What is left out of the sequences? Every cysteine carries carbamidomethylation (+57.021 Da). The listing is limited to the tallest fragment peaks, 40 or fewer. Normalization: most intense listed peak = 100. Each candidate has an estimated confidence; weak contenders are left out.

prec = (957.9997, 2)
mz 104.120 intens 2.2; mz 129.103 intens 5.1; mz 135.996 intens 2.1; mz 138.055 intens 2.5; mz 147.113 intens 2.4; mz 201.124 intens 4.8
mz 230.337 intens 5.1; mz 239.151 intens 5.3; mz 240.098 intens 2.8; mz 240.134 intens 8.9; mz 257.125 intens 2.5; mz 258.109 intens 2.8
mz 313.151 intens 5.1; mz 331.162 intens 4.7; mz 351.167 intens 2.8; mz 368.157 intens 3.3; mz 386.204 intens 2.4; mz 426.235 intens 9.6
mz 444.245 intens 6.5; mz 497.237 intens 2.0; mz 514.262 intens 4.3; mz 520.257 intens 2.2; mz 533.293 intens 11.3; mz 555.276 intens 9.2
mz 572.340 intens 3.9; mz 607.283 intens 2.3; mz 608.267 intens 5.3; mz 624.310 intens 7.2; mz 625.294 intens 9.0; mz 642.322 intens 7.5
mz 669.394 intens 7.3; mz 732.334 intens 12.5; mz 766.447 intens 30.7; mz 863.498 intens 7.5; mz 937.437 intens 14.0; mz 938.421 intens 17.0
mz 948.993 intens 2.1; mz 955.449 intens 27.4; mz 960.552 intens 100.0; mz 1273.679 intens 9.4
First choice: QKEQQPTDPPPPPTNLK
Confidence: 99%
Mods: none; Chemical formula: C84H135N23O28; Cleavages seen: 9 of 16; Species: Mus musculus
Ion assignments: 129.103 [y1-H2O] | 147.113 [y1] | 239.151 [b2-H2O] | 240.098 [int EQ-H2O] | 240.134 [b2-NH3] | 257.125 [int QQ] | 258.109 [int EQ] | 313.151 [int PTN] | 386.204 [b3] | 426.235 [int PTNL] | 497.237 [b4-NH3] | 514.262 [b4] | 572.340 [y5] | 624.310 [b5-H2O] | 625.294 [b5-NH3] | 642.322 [b5] | 669.394 [y6] | 766.447 [y7] | 863.498 [y8] | 937.437 [b8-H2O] | 938.421 [b8-NH3] | 948.993 [precursor-H2O 2+] | 955.449 [b8] | 960.552 [y9] | 1273.679 [y12]

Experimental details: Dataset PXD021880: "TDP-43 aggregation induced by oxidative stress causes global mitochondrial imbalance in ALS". The sample originates from Mus musculus. Cleavage enzyme: trypsin. Instrument: Q Exactive HF. Fragment peaks have been charge-reduced to 1+ wherever their charge could be determined.